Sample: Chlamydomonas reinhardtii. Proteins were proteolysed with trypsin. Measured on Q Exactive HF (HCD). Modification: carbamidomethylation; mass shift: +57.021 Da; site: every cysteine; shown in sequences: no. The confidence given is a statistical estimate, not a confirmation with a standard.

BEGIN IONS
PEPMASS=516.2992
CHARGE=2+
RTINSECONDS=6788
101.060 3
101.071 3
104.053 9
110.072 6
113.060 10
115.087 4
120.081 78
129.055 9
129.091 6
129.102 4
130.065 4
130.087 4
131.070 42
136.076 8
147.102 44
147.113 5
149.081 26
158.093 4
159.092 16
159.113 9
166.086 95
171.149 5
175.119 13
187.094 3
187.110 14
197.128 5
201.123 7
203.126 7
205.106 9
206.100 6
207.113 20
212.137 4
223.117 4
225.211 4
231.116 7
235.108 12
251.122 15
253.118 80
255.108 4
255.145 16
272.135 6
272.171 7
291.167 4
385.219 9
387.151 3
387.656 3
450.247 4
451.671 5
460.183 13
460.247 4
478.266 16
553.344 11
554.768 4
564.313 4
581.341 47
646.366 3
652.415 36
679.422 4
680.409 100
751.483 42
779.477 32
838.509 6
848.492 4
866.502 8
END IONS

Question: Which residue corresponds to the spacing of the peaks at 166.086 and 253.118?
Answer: Gap: 87.032 | Match: serine (S) | Residue mass: 87.032

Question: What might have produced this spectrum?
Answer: DRLPVVVSF (0.99)

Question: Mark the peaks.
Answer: 166.086 is y1+; 253.118 is y2+; 272.135 is b2+; 385.219 is b3+; 581.341 is b5+; 680.409 is b6+; 779.477 is b7+; 866.502 is b8+; 235.108 is y2-H2O+; 255.108 is b2-NH3+; 564.313 is b5-NH3+; 848.492 is b8-H2O+; 553.344 is a5+; 652.415 is a6+; 751.483 is a7+; 838.509 is a8+; 197.128 is internal-PV; 120.081 is imm(F)

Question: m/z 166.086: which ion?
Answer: m/z: 166.086 | Ion: y1+ | Description: the last residue (F), charge 1+

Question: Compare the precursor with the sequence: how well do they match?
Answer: Since the calculated m/z is 516.2978, the error works out to +2.6 ppm.

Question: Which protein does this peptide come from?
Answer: Calponin-homology (CH) domain-containing protein (CHLRE_17g704300v5, A0A2K3CP55), residues 1309 to 1317.

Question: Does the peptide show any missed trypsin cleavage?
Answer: The count is 1, after R2.